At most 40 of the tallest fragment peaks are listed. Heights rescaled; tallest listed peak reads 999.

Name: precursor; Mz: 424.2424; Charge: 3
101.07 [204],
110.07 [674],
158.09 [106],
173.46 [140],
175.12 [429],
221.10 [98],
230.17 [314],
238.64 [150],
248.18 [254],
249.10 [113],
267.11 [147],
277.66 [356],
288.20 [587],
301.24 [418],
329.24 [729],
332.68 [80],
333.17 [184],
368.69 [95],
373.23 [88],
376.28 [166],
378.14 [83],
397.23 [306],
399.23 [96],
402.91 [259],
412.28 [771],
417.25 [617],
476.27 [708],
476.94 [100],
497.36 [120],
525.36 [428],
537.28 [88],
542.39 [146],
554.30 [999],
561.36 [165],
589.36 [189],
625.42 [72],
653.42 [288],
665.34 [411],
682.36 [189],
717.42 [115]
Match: (+229.16)-VM(+15.99)LQHELR
Probability correct: 0.99
Other possibilities: none
PTMs: a TMT 6/10/11-plex tag on the N-terminus and oxidation on M2; Theoretical neutral mass: 1269.7066 Da; Precursor mass error: -1.0 ppm; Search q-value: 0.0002; Source protein: Proteasome activator complex subunit 4 (PSME4, Q14997); Measured neutral mass: 1269.705 Da; Order taken from the database: none
Peaks accounted for: {"imm Q": 101.07, "imm H": 110.07, "y1-NH3": 158.09, "y1": 175.12, "whole tag": 230.17, "internal HE-H2O": 249.10, "internal HE": 267.11, "y4 2+": 277.66, "y2": 288.20, "a1": 301.24, "b1": 329.24, "y5-H2O 2+": 332.68, "y5-NH3 2+": 333.17, "y3-H2O": 399.23, "prec-CH4SO 3+": 402.91, "b2-CH4SO": 412.28, "y3": 417.25, "b2": 476.27, "b3-CH4SO": 525.36, "y4-NH3": 537.28, "y4": 554.30, "a3": 561.36, "b3": 589.36, "b4-CH4SO": 653.42, "y5-NH3": 665.34, "y5": 682.36, "b4": 717.42}

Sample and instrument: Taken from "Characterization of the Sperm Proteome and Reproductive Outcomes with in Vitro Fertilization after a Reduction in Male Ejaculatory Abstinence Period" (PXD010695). Species sampled: Homo sapiens. Sample conditions: material: sperm from semen; clinical group: normal. Proteolysis was carried out with trypsin. Peptides were fragmented with HCD and the spectra were recorded on Orbitrap Fusion.